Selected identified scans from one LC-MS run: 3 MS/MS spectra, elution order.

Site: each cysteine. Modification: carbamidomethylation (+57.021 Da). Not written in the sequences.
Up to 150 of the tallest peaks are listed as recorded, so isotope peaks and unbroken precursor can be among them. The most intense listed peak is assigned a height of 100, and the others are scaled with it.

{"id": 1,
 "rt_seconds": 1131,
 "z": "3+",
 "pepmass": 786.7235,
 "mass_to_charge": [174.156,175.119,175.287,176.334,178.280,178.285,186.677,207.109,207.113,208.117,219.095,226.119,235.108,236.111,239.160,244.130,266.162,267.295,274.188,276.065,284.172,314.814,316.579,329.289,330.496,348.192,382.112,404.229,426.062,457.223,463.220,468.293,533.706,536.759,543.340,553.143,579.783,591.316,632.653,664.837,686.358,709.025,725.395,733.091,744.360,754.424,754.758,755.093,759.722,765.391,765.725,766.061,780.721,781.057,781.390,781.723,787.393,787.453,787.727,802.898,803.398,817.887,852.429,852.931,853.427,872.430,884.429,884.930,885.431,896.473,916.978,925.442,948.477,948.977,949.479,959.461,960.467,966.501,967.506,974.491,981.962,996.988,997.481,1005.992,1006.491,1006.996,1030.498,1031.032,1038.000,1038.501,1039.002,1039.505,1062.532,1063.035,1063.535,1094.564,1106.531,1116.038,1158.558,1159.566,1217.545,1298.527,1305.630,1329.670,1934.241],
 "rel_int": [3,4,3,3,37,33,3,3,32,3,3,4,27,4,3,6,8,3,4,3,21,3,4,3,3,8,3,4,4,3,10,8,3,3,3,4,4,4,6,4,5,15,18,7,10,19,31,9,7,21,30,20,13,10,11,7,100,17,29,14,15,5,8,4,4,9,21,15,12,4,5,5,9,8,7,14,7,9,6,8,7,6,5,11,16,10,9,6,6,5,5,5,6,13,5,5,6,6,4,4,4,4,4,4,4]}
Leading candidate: AYLDKYGNKFQASM[+15.9949]GAEAIHK
Match probability: 0.99
Chemical formula: C105H160N28O32S; Explained intensity: 55%; Order not shown by the fragments: A1-Y2, G7-N8, G15-E17, A18-I19
Matched peaks:
207.113 a2
208.117 a2 M+1
235.108 b2
236.111 b2 M+1
244.130 DK internal
266.162 y2-H2O
284.172 y2
348.192 b3
404.229 KFQ internal
463.220 b4
468.293 y4
579.783 y11²⁺
591.316 b5
664.837 b11²⁺
725.395 y7
765.391 prec-CH4SO³⁺
765.725 prec-CH4SO³⁺ M+1
766.061 prec-CH4SO³⁺ M+2
780.721 prec-H2O³⁺
781.057 prec-H2O³⁺ M+1
781.390 prec-H2O³⁺ M+2
781.723 prec-H2O³⁺ M+3
802.898 y15²⁺
803.398 y15²⁺ M+1
852.429 y16-CH4SO²⁺
852.931 y16-CH4SO²⁺ M+1
853.427 y16-CH4SO²⁺ M+2
872.430 y8
884.429 y16²⁺
884.930 y16²⁺ M+1
885.431 y16²⁺ M+2
925.442 b8
948.477 y17²⁺
948.977 y17²⁺ M+1
949.479 y17²⁺ M+2
959.461 y9
960.467 y9 M+1
966.501 y10-CH4SO
967.506 y10-CH4SO M+1
996.988 y18-H2O²⁺
997.481 y18-H2O²⁺ M+1
1005.992 y18²⁺
1006.491 y18²⁺ M+1
1006.996 y18²⁺ M+2
1030.498 y10
1038.000 b19²⁺
1038.501 b19²⁺ M+1
1039.002 b19²⁺ M+2
1039.505 b19²⁺ M+3
1062.532 y19²⁺
1063.035 y19²⁺ M+1
1063.535 y19²⁺ M+2
1094.564 y11-CH4SO
1106.531 b20²⁺
1158.558 y11
1159.566 y11 M+1
1305.630 y12

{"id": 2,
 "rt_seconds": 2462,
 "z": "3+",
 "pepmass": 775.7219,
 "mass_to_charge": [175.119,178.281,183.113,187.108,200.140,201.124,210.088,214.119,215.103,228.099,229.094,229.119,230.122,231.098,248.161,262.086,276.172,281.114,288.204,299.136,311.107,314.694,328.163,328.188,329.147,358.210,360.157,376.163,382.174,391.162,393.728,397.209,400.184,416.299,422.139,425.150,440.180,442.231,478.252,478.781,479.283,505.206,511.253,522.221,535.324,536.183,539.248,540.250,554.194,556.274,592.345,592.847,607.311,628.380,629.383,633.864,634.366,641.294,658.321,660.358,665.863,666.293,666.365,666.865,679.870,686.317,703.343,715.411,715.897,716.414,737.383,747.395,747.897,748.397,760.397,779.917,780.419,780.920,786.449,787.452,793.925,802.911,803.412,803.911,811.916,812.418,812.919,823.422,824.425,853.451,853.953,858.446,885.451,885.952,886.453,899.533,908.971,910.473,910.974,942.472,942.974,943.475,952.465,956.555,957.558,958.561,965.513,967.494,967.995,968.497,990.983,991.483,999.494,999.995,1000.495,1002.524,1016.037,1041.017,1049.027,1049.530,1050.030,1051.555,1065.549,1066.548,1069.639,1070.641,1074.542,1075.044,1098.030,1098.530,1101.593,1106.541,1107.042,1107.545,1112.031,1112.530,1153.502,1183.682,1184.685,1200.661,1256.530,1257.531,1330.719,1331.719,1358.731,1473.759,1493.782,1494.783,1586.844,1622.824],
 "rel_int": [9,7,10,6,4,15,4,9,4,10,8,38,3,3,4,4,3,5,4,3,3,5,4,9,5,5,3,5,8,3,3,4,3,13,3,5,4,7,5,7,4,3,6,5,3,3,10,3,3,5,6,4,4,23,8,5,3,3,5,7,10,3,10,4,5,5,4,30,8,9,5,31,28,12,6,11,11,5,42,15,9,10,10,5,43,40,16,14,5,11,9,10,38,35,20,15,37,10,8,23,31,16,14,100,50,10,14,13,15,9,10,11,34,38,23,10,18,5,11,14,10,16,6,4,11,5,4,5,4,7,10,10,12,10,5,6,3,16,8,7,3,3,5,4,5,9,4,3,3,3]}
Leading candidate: LDVNNFEYM[+15.9949]NIGLASPDKIR
Match probability: 0.99
Chemical formula: C102H161N27O33S; Explained intensity: 79%; Order not shown by the fragments: P16-D17
Matched peaks:
175.119 y1
187.108 DV-CO internal
200.140 y3-NH3²⁺
201.124 a2
214.119 VN internal
215.103 DV internal
229.094 NN internal
229.119 b2
230.122 b2 M+1
262.086 M[+15.9949]N internal
288.204 y2
311.107 YM[+15.9949] internal
314.694 y5²⁺
328.163 VNN internal
328.188 b3
329.147 DVN internal
358.210 y6²⁺
376.163 NNF internal
391.162 NFE internal
393.728 y7²⁺
416.299 y3
425.150 YM[+15.9949]N internal
440.180 FEY internal
442.231 b4
478.781 y9²⁺
479.283 y9²⁺ M+1
505.206 NNFE internal
535.324 y10²⁺
539.248 b5-NH3
540.250 b5-NH3 M+1
554.194 EYM[+15.9949]N internal
556.274 b5
592.345 y11²⁺
592.847 y11²⁺ M+1
628.380 y5
629.383 y5 M+1
633.864 y12-CH4SO²⁺
634.366 y12-CH4SO²⁺ M+1
665.863 y12²⁺
666.365 y12²⁺ M+1
666.865 y12²⁺ M+2
686.317 b6-NH3
703.343 b6
715.411 y6
716.414 y6 M+1
747.395 y13²⁺
747.897 y13²⁺ M+1
748.397 y13²⁺ M+2
779.917 y14-CH4SO²⁺
780.419 y14-CH4SO²⁺ M+1
780.920 y14-CH4SO²⁺ M+2
786.449 y7
787.452 y7 M+1
802.911 y14-H2O²⁺
803.412 y14-H2O²⁺ M+1
803.911 y14-H2O²⁺ M+2
811.916 y14²⁺
812.418 y14²⁺ M+1
812.919 y14²⁺ M+2
853.451 y15-CH4SO²⁺
853.953 y15-CH4SO²⁺ M+1
885.451 y15²⁺
885.952 y15²⁺ M+1
886.453 y15²⁺ M+2
899.533 y8
910.473 y16-CH4SO²⁺
910.974 y16-CH4SO²⁺ M+1
942.472 y16²⁺
942.974 y16²⁺ M+1
943.475 y16²⁺ M+2
956.555 y9
957.558 y9 M+1
958.561 y9 M+2
967.494 y17-CH4SO²⁺
967.995 y17-CH4SO²⁺ M+1
968.497 y17-CH4SO²⁺ M+2
990.983 y17-NH3²⁺
991.483 y17-NH3²⁺ M+1
999.494 y17²⁺
999.995 y17²⁺ M+1
1000.495 y17²⁺ M+2
1049.027 y18²⁺
1049.530 y18²⁺ M+1
1050.030 y18²⁺ M+2
1069.639 y10
1070.641 y10 M+1
1074.542 y19-CH4SO²⁺
1075.044 y19-CH4SO²⁺ M+1
1098.030 y19-NH3²⁺
1098.530 y19-NH3²⁺ M+1
1106.541 y19²⁺
1107.042 y19²⁺ M+1
1107.545 y19²⁺ M+2
1183.682 y11
1184.685 y11 M+1
1256.530 b10
1257.531 b10 M+1
1330.719 y12
1331.719 y12 M+1
1493.782 y13
1494.783 y13 M+1
1622.824 y14

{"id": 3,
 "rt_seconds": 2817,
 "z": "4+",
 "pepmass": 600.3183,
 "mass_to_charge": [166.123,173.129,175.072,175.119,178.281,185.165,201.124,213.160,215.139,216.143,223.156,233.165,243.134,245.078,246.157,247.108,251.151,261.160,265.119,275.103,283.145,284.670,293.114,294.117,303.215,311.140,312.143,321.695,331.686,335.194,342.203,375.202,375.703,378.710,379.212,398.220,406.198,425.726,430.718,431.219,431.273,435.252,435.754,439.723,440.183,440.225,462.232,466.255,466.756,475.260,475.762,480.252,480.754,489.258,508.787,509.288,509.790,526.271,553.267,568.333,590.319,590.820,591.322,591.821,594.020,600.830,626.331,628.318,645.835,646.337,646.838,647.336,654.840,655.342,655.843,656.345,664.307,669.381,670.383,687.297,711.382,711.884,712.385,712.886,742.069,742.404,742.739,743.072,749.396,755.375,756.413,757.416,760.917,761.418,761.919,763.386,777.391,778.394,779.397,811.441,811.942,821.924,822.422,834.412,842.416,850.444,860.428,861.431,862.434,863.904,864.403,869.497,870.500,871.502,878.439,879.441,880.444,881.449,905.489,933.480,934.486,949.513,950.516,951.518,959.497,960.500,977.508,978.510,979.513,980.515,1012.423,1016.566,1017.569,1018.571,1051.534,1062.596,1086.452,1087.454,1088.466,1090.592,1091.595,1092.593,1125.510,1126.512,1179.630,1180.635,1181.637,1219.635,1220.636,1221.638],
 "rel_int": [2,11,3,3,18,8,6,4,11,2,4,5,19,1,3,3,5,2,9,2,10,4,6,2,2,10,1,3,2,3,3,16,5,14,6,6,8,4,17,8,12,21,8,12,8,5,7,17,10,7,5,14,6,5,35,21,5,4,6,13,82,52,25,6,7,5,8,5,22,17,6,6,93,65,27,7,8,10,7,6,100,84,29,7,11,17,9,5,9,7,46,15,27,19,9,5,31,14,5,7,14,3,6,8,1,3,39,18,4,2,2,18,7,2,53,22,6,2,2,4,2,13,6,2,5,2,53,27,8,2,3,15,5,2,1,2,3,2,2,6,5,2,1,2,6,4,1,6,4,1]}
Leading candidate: SSFREGLTVLEYFISTHGARK
Match probability: 0.99
Chemical formula: C108H168N30O32; Explained intensity: 89%; Order not shown by the fragments: F3-G6, G18-A19, R20-K21
Matched peaks:
173.129 TV-CO internal
175.072 b2
185.165 VL-CO internal
201.124 TV internal
213.160 VL internal
215.139 LT internal
216.143 LT internal M+1
233.165 FI-CO internal
243.134 LE internal
261.160 FI internal
265.119 EY-CO internal
275.103 EY-H2O internal
283.145 YF-CO internal
284.670 y5²⁺
293.114 EY internal
294.117 EY internal M+1
303.215 y2
311.140 YF internal
312.143 YF internal M+1
335.194 y6²⁺
342.203 VLE internal
378.710 y7²⁺
379.212 y7²⁺ M+1
406.198 LEY internal
430.718 b8-H2O²⁺
431.219 b8-H2O²⁺ M+1
431.273 y4
435.252 y8²⁺
435.754 y8²⁺ M+1
439.723 b8²⁺
440.183 EYF internal
440.225 b8²⁺ M+1
480.252 b9-H2O²⁺
480.754 b9-H2O²⁺ M+1
489.258 b9²⁺
508.787 y9²⁺
509.288 y9²⁺ M+1
509.790 y9²⁺ M+2
553.267 LEYF internal
568.333 y5
590.319 y10²⁺
590.820 y10²⁺ M+1
591.322 y10²⁺ M+2
591.821 y10²⁺ M+3
645.835 y11-H2O²⁺
646.337 y11-H2O²⁺ M+1
646.838 y11-H2O²⁺ M+2
647.336 y11-H2O²⁺ M+3
654.840 y11²⁺
655.342 y11²⁺ M+1
655.843 y11²⁺ M+2
656.345 y11²⁺ M+3
664.307 b6
669.381 y6
670.383 y6 M+1
711.382 y12²⁺
711.884 y12²⁺ M+1
712.385 y12²⁺ M+2
712.886 y12²⁺ M+3
742.069 y19³⁺
742.404 y19³⁺ M+1
742.739 y19³⁺ M+2
743.072 y19³⁺ M+3
749.396 a7
756.413 y7
757.416 y7 M+1
760.917 y13²⁺
761.418 y13²⁺ M+1
761.919 y13²⁺ M+2
777.391 b7
778.394 b7 M+1
779.397 b7 M+2
811.441 y14²⁺
811.942 y14²⁺ M+1
821.924 b14²⁺
822.422 b14²⁺ M+1
850.444 a8
860.428 b8-H2O
861.431 b8-H2O M+1
862.434 b8-H2O M+2
869.497 y8
870.500 y8 M+1
871.502 y8 M+2
878.439 b8
879.441 b8 M+1
880.444 b8 M+2
881.449 b8 M+3
949.513 a9
950.516 a9 M+1
951.518 a9 M+2
959.497 b9-H2O
960.500 b9-H2O M+1
977.508 b9
978.510 b9 M+1
979.513 b9 M+2
980.515 b9 M+3
1016.566 y9
1017.569 y9 M+1
1018.571 y9 M+2
1062.596 a10
1090.592 b10
1091.595 b10 M+1
1092.593 b10 M+2
1179.630 y10
1180.635 y10 M+1
1181.637 y10 M+2
1219.635 b11
1220.636 b11 M+1
1221.638 b11 M+2

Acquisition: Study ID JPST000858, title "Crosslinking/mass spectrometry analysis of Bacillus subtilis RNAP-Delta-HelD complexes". Sulfo-SDA photo-crosslinking, SDS-PAGE band excision, in-gel digestion, StageTip desalting; 10% injected directly, 90% SEC-fractionated (Superdex Peptide); C18 nanoLC, Orbitrap Fusion Lumos DDA, HCD, charge 3-7+. Sample details: organism: Bacillus subtilis; material: purified RNA polymerase complex; genotype: RNAP from helD and rpoE (delta) deletion strain; treatment: delta and HelD added; extract: SEC-enriched crosslinked peptides; fraction: SEC fraction 7. Peptides were produced with trypsin as the protease. The instrument was Orbitrap Fusion Lumos.